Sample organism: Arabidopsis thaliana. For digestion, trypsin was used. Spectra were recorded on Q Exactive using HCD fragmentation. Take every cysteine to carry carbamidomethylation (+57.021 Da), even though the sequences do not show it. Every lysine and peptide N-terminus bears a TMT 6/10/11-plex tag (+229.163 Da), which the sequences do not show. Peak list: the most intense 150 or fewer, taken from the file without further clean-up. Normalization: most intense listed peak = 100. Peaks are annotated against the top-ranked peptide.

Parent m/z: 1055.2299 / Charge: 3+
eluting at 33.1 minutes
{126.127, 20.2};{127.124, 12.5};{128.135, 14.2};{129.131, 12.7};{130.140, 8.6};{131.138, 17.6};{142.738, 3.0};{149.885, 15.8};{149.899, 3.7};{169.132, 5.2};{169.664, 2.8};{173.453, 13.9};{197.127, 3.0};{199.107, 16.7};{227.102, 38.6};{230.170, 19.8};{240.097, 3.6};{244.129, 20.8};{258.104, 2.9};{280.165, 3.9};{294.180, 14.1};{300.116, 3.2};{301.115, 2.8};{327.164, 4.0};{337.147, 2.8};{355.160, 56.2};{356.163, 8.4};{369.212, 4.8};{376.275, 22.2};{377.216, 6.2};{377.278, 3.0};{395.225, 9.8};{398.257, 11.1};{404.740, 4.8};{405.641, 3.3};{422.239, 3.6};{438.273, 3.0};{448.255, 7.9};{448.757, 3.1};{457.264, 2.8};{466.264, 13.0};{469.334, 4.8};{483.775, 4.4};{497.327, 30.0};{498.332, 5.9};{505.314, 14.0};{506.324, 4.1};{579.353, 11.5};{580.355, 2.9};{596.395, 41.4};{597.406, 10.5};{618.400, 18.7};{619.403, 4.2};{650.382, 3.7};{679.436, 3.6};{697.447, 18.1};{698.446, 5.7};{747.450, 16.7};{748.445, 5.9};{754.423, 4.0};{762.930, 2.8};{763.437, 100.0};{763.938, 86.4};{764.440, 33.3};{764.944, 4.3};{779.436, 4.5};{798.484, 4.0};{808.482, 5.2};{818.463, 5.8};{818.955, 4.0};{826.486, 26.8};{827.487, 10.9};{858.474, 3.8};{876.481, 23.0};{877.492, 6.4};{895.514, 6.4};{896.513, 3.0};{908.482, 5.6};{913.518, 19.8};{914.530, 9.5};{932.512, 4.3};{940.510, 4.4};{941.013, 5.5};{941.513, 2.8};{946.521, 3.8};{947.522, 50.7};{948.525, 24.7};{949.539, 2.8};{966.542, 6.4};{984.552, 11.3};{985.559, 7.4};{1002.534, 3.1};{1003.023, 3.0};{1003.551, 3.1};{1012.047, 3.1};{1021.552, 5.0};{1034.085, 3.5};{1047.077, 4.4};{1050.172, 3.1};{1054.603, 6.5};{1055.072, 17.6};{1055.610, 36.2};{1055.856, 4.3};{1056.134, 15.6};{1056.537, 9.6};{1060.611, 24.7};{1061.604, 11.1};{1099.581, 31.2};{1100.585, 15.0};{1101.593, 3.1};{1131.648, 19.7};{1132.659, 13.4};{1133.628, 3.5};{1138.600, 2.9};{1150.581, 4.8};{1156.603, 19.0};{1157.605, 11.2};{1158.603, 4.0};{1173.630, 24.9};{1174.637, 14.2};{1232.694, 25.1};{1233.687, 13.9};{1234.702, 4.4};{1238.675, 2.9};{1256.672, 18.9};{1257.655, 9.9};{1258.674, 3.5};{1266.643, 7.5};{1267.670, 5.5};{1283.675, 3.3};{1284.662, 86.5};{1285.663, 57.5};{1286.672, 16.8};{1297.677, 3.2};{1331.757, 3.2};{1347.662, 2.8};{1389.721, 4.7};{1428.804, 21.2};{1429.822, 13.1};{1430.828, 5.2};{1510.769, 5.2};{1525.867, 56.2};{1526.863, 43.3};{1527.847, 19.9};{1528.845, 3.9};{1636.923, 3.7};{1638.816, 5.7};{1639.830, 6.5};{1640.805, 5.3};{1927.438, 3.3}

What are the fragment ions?
* 376.28 = y1
* 505.31 = y2
* 618.40 = y3
* 747.45 = y4
* 876.48 = y5
* 947.52 = y6
* 1060.61 = y7
* 1131.65 = y8
* 1232.69 = y9
* 1331.76 = y10
* 1428.80 = y11
* 1525.87 = y12
* 763.44 = y12^2
* 940.51 = y15^2
* 398.26 = b2
* 497.33 = b3
* 596.40 = b4
* 697.45 = b5
* 826.49 = b6
* 913.52 = b7
* 984.55 = b8
* 1099.58 = b9
* 1156.60 = b10
* 1284.66 = b11
* 1510.77 = b13
* 1638.82 = b14
* 858.47 = y5-H2O
* 754.42 = y12-H2O^2
* 818.46 = y13-H2O^2
* 679.44 = b5-H2O
* 808.48 = b6-H2O
* 895.51 = b7-H2O
* 966.54 = b8-H2O
* 1138.60 = b10-H2O
* 1266.64 = b11-H2O
* 469.33 = a3
* 1256.67 = a11
* 169.13 = PV-CO internal
* 197.13 = PV internal
* 199.11 = PE-CO internal
* 227.10 = PE internal
* 294.18 = PPV internal
* 301.12 = DGQ internal
* 337.15 = QPE-H2O internal
* 355.16 = QPE internal
* 369.21 = PVTA internal
* 422.24 = QPPV internal
* 466.26 = PPVTA internal
* 579.35 = PPVTAI internal
* 230.17 = intact tag
* 126.13 = reporter
* 127.12 = reporter
* 128.14 = reporter
* 129.13 = reporter
* 130.14 = reporter
* 131.14 = reporter
* 356.16 = QPE internal M+1
* 377.28 = y1 M+1
* 498.33 = b3 M+1
* 580.36 = PPVTAI internal M+1
* 619.40 = y3 M+1
* 698.45 = b5 M+1
* 763.94 = y12^2 M+1
* 764.44 = y12^2 M+2
* 764.94 = y12^2 M+3
* 827.49 = b6 M+1
* 896.51 = b7-H2O M+1
* 914.53 = b7 M+1
* 941.01 = y15^2 M+1
* 941.51 = y15^2 M+2
* 948.53 = y6 M+1
* 985.56 = b8 M+1
* 1100.59 = b9 M+1
* 1101.59 = b9 M+2
* 1132.66 = y8 M+1
* 1157.61 = b10 M+1
* 1158.60 = b10 M+2
* 1233.69 = y9 M+1
* 1285.66 = b11 M+1
* 1286.67 = b11 M+2
* 1526.86 = y12 M+1
* 1639.83 = b14 M+1

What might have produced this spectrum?
PAVVTESADGQPEQPPVTAIAEELEK
Est. probability: 98%
Next best: none

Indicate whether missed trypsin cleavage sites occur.
No, none.